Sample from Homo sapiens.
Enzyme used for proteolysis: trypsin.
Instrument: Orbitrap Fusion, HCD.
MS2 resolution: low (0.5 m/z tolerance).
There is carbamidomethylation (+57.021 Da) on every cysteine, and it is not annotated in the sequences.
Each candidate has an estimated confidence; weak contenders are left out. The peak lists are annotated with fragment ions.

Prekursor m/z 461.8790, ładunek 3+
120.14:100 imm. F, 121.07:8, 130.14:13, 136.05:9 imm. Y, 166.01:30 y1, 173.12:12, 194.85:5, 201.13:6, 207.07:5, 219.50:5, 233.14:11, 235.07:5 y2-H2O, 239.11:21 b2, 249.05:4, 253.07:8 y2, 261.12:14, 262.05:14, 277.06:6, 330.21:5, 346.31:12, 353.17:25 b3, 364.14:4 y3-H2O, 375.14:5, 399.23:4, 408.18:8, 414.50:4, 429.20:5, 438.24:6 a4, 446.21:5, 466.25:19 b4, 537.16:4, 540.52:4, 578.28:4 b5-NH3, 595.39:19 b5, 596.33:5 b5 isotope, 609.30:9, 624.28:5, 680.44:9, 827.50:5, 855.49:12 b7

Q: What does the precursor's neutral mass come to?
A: The neutral mass is 1382.615 Da, from (m/z − 1.00728) × 3.

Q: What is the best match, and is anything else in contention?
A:
1. THNLEPYFESF	almost certain

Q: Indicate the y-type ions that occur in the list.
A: y1 and y2.

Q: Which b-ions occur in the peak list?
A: b2, b3, b4, b5 and b7.

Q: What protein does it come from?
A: Keratin, type II cytoskeletal 1 (KRT1, P04264), residues 224 to 234.